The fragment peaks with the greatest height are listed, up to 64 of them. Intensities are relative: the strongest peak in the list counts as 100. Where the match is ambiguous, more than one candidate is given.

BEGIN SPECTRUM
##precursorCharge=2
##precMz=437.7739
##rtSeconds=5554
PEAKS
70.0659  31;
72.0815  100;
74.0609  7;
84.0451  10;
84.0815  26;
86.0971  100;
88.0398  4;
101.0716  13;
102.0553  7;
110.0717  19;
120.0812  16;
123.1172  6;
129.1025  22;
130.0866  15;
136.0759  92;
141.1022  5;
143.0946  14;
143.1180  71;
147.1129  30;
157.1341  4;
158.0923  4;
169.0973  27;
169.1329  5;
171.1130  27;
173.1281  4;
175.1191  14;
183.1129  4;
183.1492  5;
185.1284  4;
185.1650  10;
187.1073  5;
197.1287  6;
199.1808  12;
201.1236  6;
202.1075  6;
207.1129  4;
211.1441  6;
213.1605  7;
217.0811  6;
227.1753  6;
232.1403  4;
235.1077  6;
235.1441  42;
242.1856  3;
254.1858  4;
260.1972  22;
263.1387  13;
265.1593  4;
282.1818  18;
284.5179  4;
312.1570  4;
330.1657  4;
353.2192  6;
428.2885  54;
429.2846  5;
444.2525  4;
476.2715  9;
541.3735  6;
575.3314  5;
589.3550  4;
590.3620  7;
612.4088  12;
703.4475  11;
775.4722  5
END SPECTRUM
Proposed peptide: VYAIPAIK
Est. probability: 0.99
PTMs: none | Elemental formula: C43H71N9O10 | Precursor mass error: +1.0 ppm | Bond coverage: 6 of 7 | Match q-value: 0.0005 | Neutral mass: 873.533 Da
Fragment annotation:
- 70.0659: immonium P
- 72.0815: immonium V
- 84.0815: immonium K-NH3
- 86.0971: immonium L/I
- 129.1025: y1-H2O
- 130.0866: y1-NH3
- 136.0759: immonium Y
- 141.1022: int(PA-CO)
- 147.1129: y1
- 157.1341: int(AI-CO)
- 169.0973: int(PA)
- 183.1492: int(IP-CO)
- 185.1284: int(AI)
- 207.1129: int(YA-CO)
- 211.1441: int(IP)
- 235.1077: int(YA)
- 235.1441: a2
- 242.1856: y2-H2O
- 260.1972: y2
- 263.1387: b2
- 282.1818: int(AIP)
- 353.2192: int(AIPA)
- 428.2885: y4
- 541.3735: y5
- 612.4088: y6
- 775.4722: y7

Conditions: The study covers Caenorhabditis elegans and Homo sapiens. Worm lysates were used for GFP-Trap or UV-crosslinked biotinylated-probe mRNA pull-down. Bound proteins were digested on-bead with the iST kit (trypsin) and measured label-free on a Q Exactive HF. Protease for the digest: trypsin. Instrument: Q Exactive HF; fragmentation: HCD.